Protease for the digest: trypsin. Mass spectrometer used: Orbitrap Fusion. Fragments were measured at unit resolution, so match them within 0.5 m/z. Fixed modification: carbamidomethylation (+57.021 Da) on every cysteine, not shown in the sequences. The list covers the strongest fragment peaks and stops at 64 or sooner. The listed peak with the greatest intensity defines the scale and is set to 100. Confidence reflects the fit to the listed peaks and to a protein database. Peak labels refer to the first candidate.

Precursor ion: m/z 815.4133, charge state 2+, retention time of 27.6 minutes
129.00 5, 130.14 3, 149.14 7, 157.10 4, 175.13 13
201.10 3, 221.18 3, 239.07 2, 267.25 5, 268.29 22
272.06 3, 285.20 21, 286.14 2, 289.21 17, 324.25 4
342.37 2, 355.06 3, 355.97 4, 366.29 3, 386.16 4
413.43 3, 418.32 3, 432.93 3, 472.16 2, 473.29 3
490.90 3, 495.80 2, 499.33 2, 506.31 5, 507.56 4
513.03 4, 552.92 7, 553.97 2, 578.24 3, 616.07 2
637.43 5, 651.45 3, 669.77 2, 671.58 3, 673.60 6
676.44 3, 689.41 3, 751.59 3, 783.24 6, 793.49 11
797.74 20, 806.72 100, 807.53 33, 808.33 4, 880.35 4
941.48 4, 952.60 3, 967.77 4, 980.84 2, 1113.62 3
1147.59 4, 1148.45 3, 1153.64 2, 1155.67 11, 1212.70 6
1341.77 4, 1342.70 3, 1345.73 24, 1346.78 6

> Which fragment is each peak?
175.13 = y(1), 289.21 = y(2), 418.32 = y(3), 689.41 = y(6), 1147.59 = y(10), 1345.73 = y(12), 751.59 = y(13)(2+), 285.20 = b(2), 941.48 = b(8), 1212.70 = b(11), 1341.77 = b(12), 157.10 = y(1)-H2O, 472.16 = y(4)-NH3, 267.25 = b(2)-H2O, 268.29 = b(2)-NH3, 1113.62 = a(10), 806.72 = parent-H2O(2+), 1148.45 = y(10)+i, 1342.70 = b(12)+i, 1346.78 = y(12)+i

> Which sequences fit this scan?
QRPTLSEETVAENR
Certainty: 99%
Lower-ranked matches: none found

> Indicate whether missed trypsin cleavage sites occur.
None were missed.